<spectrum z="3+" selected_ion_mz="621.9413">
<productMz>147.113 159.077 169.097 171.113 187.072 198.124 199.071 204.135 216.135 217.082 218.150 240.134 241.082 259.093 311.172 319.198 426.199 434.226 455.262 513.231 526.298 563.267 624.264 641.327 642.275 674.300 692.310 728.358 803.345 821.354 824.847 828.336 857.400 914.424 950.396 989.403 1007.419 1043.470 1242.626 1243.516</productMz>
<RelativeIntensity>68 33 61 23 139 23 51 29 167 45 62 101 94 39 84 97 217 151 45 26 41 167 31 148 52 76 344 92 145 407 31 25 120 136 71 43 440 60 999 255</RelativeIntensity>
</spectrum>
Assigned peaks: [(147.113, "y1 +K"), (218.150, "y2 +A"), (319.198, "y3 +T"), (434.226, "y4 +D"), (563.267, "y5 +E"), (692.310, "y6 +E"), (821.354, "y7 +E"), (950.396, "y8 +E"), (1007.419, "y9 +G"), (824.847, "y16²⁺"), (216.135, "b2 +SK"), (455.262, "b5 +PAA"), (526.298, "b6 +A"), (641.327, "b7 +D"), (728.358, "b8 +S"), (857.400, "b9 +E"), (914.424, "b10 +G"), (1043.470, "b11 +E"), (674.300, "y6-H2O"), (803.345, "y7-H2O"), (989.403, "y9-H2O"), (198.124, "b2-H2O"), (513.231, "b11-H2O²⁺"), (642.275, "b13-H2O²⁺"), (159.077, "internal AD-CO"), (169.097, "internal PA"), (187.072, "internal AD"), (199.071, "internal SE-H2O"), (217.082, "internal SE"), (240.134, "internal PAA"), (241.082, "internal EE-H2O"), (259.093, "internal EE"), (311.172, "internal PAAA"), (426.199, "internal PAAAD")]
Possible peptides:
1. SKPAAADSEGEEEEDTAK	confident, 99%
Modifications: none | Molecular formula: C74H118N20O36 | Precursor mass error: +0.2 ppm | Matched intensity: 74% | Protein: ATP-binding cassette sub-family F member 1 (Abcf1, Q5RL55) | Protein positions: 187-204 | Measured neutral mass: 1862.802 Da | Residues whose order the peaks leave open: S1-K2, P3-A5

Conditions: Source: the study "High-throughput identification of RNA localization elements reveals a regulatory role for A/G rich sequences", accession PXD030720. Origin (species): Mus musculus. Experimental condition: material: RNA pull-down eluate from differentiated neuronal cell lysate; extract: desthiobiotinylated RNA affinity purification. Proteolysis: trypsin. Recorded on Q Exactive HF. The software merged each recognised isotope cluster into one peak at charge 1.